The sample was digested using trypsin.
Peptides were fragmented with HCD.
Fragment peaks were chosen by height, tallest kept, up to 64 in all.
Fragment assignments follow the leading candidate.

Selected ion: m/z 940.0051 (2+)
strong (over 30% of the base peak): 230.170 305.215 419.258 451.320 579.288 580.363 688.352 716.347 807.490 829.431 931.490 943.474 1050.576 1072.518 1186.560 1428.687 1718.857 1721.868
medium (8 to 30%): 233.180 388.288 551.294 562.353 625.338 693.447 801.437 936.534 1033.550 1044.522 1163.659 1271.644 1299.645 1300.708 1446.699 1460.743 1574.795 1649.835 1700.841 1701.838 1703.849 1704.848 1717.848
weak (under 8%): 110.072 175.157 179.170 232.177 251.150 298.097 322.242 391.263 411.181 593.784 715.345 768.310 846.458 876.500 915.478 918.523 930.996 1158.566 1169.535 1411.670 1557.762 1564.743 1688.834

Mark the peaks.
- y1 +K[TMTpro], 451.320
- y2 +E, 580.363
- y3 +I, 693.447
- y4 +N, 807.490
- y5 +E, 936.534
- y6 +N, 1050.576
- y7 +L, 1163.659
- y8 +H, 1300.708
- y9 +C[Carbamidomethyl], 1460.743
- b1 +[TMTpro]-N, 419.258
- b2 +C[Carbamidomethyl], 579.288
- b3 +H, 716.347
- b4 +L, 829.431
- b5 +N, 943.474
- b6 +E, 1072.518
- b7 +N, 1186.560
- b7 2+, 593.784
- b8 +I, 1299.645
- b9 +E, 1428.687
- y2-H2O, 562.353
- y5-H2O, 918.523
- y6-NH3, 1033.550
- b7-NH3, 1169.535
- b9-NH3, 1411.670
- a1, 391.263
- a2, 551.294
- a3, 688.352
- a4, 801.437
- a5, 915.478
- a6, 1044.522
- a7, 1158.566
- a8, 1271.644
- prec-H2O 2+, 930.996
- prec-NH3 2+, 931.490
- int. HL, 251.150
- int. C[Carbamidomethyl]H, 298.097
- int. C[Carbamidomethyl]HL, 411.181
- imm(H), 110.072
- whole tag, 305.215

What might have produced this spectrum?
[TMTpro]-NC[Carbamidomethyl]HLNENIEK[TMTpro]
Estimated confidence: 0.99
Could also be: none close

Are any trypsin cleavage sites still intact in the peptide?
None present.